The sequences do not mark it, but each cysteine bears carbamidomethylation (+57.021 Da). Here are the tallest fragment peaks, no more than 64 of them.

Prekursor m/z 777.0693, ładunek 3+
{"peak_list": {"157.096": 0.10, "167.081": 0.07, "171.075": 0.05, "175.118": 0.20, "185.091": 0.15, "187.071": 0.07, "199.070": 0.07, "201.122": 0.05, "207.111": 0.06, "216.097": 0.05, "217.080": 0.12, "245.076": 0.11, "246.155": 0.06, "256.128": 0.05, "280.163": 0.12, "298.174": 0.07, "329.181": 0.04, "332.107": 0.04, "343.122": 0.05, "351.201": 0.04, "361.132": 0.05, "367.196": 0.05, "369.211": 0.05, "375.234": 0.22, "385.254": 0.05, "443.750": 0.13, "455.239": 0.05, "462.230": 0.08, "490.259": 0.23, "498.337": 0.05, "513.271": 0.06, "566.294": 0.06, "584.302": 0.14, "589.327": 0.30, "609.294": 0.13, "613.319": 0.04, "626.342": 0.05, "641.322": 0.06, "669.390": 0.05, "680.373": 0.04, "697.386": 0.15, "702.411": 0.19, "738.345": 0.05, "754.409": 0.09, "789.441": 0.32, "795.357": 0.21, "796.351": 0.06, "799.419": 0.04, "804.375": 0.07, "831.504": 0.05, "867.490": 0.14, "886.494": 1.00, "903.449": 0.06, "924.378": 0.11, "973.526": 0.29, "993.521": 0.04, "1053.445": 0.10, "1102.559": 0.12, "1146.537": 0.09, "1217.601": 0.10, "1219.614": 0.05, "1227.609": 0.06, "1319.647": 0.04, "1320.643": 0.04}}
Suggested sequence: APSLSQIGLGSTDESPSLVDTVR
Certainty: 0.99
Calculated mass: 2328.1809 Da; Error: +2.2 ppm; Explained intensity: 75%; Bond coverage: 16 of 22; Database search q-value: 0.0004; Measured neutral mass: 2328.186 Da; Order not fixed by the main ion series: A1-S3, S5-Q6, G10-T12, T21-V22
Assignments: 175.118 [y1], 375.234 [y3], 490.259 [y4], 589.327 [y5], 702.411 [y6], 789.441 [y7], 886.494 [y8], 443.750 [y8^2+], 973.526 [y9], 1102.559 [y10], 1217.601 [y11], 609.294 [y11^2+], 256.128 [b3], 369.211 [b4], 584.302 [b6], 697.386 [b7], 754.409 [b8], 867.490 [b9], 1227.609 [b13], 351.201 [b4-H2O], 566.294 [b6-H2O], 993.521 [b11-H2O], 669.390 [a7], 157.096 [PS-CO internal], 167.081 [PS-H2O internal], 185.091 [PS internal], 199.070 [TD-H2O internal], 201.122 [SL internal], 216.097 [SQ internal], 217.080 [TD internal], 245.076 [DE internal], 280.163 [PSL-H2O internal], 298.174 [PSL internal], 329.181 [LSQ internal], 332.107 [DES internal], 361.132 [GSTD internal], 613.319 [PSLVDT internal]
Likely interfering peptide: AFVHWYVGEGMEEGEFSEAR, charge 3, m/z 777.34; its peaks: 246.155 [y2], 455.239 [b4], 462.230 [y4], 795.357 [y7], 804.375 [b6], 903.449 [b7], 1053.445 [y9], 1146.537 [b10]

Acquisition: The digesting enzyme was trypsin. Source instrument: Q Exactive.